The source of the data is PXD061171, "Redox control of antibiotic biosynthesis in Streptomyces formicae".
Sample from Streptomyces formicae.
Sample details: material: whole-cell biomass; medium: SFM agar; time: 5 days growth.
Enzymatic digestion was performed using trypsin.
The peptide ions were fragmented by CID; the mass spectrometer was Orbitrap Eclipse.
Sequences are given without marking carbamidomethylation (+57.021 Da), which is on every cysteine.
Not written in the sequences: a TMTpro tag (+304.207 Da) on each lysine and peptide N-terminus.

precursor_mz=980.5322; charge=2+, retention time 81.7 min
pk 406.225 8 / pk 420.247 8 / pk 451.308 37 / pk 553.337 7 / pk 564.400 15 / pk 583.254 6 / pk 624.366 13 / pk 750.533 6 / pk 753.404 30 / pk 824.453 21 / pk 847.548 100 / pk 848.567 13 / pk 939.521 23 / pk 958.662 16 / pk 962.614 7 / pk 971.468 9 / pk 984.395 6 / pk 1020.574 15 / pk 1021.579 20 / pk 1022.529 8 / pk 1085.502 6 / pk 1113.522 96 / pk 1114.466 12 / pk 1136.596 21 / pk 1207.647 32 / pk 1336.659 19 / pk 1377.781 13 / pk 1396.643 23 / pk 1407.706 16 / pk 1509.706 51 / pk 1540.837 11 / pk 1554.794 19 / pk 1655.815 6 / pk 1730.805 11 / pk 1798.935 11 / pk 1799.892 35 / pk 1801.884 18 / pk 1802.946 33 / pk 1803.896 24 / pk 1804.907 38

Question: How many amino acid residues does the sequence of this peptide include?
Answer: It contains 11 residues.

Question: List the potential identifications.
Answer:
1. TFAEACEPWLK	99%

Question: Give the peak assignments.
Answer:
451.308 y1
564.400 y2
847.548 y4
1136.596 y6
1207.647 y7
1336.659 y8
1407.706 y9
1554.794 y10
553.337 b2
624.366 b3
753.404 b4
824.453 b5
1113.522 b7
1396.643 b9
1509.706 b10

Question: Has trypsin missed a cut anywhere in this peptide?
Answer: No site was missed.

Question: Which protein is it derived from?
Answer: Glutamate--tRNA ligase (gltX, A0A291QH24), residues 340 to 350.